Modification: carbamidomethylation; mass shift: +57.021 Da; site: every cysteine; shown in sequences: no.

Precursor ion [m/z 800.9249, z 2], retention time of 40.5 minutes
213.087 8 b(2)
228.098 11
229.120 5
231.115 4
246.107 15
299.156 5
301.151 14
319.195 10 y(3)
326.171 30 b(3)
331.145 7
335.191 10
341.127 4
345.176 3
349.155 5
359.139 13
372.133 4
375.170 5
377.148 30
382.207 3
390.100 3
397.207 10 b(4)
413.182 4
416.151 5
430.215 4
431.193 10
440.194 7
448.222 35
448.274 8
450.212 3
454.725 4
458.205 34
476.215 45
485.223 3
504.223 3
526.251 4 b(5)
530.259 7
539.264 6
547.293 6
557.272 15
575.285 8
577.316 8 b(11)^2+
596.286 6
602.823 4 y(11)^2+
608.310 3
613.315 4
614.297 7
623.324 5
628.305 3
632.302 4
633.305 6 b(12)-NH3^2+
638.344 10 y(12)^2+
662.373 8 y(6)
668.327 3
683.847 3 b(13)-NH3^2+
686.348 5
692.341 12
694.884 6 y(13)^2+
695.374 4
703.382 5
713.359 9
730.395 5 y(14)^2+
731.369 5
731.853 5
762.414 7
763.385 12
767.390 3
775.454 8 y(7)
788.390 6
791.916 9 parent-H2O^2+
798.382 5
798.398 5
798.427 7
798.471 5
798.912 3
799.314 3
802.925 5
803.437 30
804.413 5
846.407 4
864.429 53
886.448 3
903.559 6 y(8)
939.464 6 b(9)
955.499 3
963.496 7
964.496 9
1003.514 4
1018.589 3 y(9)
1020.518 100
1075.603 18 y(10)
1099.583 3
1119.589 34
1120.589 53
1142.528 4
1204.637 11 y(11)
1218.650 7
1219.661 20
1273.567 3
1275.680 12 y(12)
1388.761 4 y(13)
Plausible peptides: {"[Delta:H(2)C(2)]-DALAEGDKITLETAK": "80%"}

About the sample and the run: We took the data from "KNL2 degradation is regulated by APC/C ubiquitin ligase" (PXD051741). Organism of origin: Arabidopsis thaliana. Sample conditions: extract: IgG bead affinity purification, in-gel tryptic digest. Peptides were produced with trypsin as the protease. The spectra were recorded on maXis.